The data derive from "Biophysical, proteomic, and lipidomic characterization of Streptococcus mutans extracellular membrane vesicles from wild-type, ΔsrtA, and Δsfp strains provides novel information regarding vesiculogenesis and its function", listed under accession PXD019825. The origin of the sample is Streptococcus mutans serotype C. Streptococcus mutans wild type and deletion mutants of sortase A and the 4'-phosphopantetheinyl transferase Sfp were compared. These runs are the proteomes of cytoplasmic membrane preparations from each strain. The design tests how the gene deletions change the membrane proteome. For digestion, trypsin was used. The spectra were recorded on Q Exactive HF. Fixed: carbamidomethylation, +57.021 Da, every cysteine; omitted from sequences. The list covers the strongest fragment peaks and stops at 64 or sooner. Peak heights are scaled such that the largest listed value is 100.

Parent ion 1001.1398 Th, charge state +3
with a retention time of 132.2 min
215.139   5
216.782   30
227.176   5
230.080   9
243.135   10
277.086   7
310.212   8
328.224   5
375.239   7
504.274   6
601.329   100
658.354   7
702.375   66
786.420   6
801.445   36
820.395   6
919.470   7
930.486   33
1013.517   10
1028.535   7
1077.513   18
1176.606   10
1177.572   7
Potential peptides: {"ILTLEESLEFLNDDEYM[Oxidation]EVTPESIR": 0.90}
Modified residues: oxidation on M17 | Error: -6.2 ppm | Intensity explained: 81% | Bond coverage: 11 of 24 | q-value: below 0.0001 | From protein: Large ribosomal subunit assembly factor BipA (typA, A0AAX1JZJ9) | Taxon: Streptococcus mutans | Stretches of unproven order: L4-S7, L8-E9, F10-Y16, S23-R25
Peak identities:
- internal-LT, 215.14
- b2, 227.18
- internal-LE, 243.14
- internal-M[Oxidation]E, 277.09
- b3-H2O, 310.21
- b3, 328.22
- y3, 375.24
- y4, 504.27
- y5, 601.33
- y6, 702.38
- b7, 786.42
- y7, 801.45
- y8, 930.49
- y9-CH4SO, 1013.52
- b9, 1028.54
- y9, 1077.51